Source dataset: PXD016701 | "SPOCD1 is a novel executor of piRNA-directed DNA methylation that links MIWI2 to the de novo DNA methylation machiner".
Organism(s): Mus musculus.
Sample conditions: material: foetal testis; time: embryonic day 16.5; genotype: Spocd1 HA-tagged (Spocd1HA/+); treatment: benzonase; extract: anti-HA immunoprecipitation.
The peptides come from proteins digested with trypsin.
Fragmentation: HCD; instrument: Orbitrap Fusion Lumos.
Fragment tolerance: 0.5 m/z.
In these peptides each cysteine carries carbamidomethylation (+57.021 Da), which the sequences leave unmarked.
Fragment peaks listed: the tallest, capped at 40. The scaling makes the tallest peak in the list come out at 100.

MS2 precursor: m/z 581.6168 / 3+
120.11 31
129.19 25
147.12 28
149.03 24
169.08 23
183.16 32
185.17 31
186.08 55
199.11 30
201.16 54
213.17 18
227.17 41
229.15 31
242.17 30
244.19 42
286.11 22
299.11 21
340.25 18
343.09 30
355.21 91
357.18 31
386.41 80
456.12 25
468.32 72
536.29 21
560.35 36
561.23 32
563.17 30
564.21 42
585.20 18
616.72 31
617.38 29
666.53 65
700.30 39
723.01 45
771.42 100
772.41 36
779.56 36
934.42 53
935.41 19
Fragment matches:
* 147.12 = y1 +K
* 560.35 = y8 2+
* 616.72 = y9 2+ +L
* 666.53 = y10 2+ +V
* 723.01 = y11 2+ +L
* 779.56 = y12 2+ +L
* 186.08 = b2 +GQ
* 299.11 = b3 +L
* 129.19 = y1-H2O
* 169.08 = b2-NH3
First choice: GQLLVLDCWDHCVK, 0.90
Modified residues: only the fixed ones; Molecular formula: C76H119N21O22S2; Share of listed intensity explained: 24%; Cleavages seen: 6 of 13; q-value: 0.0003; Protein: E3 ubiquitin-protein ligase TRIM32 (Trim32, Q8CH72); Organism: Mus musculus; Neutral mass: 1741.829 Da